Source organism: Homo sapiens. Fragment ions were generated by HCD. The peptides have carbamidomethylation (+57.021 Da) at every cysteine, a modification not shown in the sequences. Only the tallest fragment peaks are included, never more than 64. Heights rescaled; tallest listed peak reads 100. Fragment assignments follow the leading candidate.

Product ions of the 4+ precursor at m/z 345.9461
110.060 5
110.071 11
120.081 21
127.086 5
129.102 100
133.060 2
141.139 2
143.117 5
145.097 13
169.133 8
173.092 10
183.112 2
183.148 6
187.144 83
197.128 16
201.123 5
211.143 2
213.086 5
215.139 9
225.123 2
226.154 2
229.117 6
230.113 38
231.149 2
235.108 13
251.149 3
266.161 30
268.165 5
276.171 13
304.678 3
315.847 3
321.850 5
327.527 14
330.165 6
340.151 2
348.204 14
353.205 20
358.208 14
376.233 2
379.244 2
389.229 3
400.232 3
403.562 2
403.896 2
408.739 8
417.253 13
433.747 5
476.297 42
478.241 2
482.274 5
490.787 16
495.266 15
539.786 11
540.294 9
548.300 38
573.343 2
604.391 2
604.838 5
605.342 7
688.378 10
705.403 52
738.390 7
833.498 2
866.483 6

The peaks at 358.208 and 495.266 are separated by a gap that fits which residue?
The residue mass of histidine (H) is 137.059, which matches the gap of 137.058.

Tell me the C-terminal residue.
The residue is asparagine (N).

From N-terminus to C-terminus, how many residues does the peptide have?
It has 12 residues.

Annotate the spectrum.
y1 (133.060) | y2 (230.113) | y3 (358.208) | y4 (495.266) | y5 2+ (304.678) | y6 (705.403) | y6 2+ (353.205) | y7 (833.498) | y7 2+ (417.253) | y8 2+ (490.787) | y8 3+ (327.527) | y9 2+ (548.300) | y10 2+ (604.838) | y10 3+ (403.562) | b2 (173.092) | y2-NH3 (213.086) | y4-NH3 (478.241) | y6-NH3 (688.378) | y7-NH3 2+ (408.739) | y8-NH3 2+ (482.274) | y9-NH3 2+ (539.786) | b3-H2O (268.165) | a2 (145.097) | internal-PL-CO (183.148) | internal-TL-CO (187.144) | internal-TL-H2O (197.128) | internal-LD-CO (201.123) | internal-PL (211.143) | internal-TL (215.139) | internal-KP (226.154) | internal-LD (229.117) | internal-LH (251.149) | internal-HK (266.161) | internal-FK (276.171) | internal-TLD (330.165) | internal-PLH (348.204) | internal-LHK (379.244) | internal-KPLH (476.297) | immonium H (110.071) | immonium F (120.081) | y10 3+ M+1 (403.896) | y10 2+ M+1 (605.342)

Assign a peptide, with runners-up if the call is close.
ATLDFKPLHKPN [secure]

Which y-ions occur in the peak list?
y1, y2, y3, y4, y5, y6, y7, y8, y9 and y10.